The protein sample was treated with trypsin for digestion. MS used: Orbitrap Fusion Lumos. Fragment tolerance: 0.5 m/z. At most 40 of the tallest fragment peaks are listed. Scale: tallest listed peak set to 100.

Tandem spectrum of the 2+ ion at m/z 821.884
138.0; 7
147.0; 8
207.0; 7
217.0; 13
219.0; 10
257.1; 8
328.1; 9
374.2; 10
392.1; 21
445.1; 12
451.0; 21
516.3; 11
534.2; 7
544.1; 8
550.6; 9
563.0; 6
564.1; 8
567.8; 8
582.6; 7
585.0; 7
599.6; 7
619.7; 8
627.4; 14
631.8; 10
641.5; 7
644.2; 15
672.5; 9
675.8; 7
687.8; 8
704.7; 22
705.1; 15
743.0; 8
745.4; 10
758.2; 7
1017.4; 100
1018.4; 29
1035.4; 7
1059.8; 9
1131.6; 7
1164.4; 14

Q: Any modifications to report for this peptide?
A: Yes, the following: oxidation on M1 and oxidation on M5.

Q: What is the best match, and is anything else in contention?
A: M(ox)SPFM(ox)PEQFAAVQK
How sure: 99%

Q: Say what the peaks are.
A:
- y1, 147.0
- a2, 207.0
- b2-H2O, 217.0
- y2-H2O, 257.1
- y3, 374.2
- y4, 445.1
- a4, 451.0
- y5, 516.3
- y10++, 582.6
- y12++, 704.7
- b6-H2O, 705.1
- y9, 1017.4
- y9 13C, 1018.4
- y10, 1164.4

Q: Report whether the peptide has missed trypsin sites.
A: No missed cleavages.

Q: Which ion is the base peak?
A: That's y9 at m/z 1017.4, in other words the last 9 residues (PEQFAAVQK), charge 1+.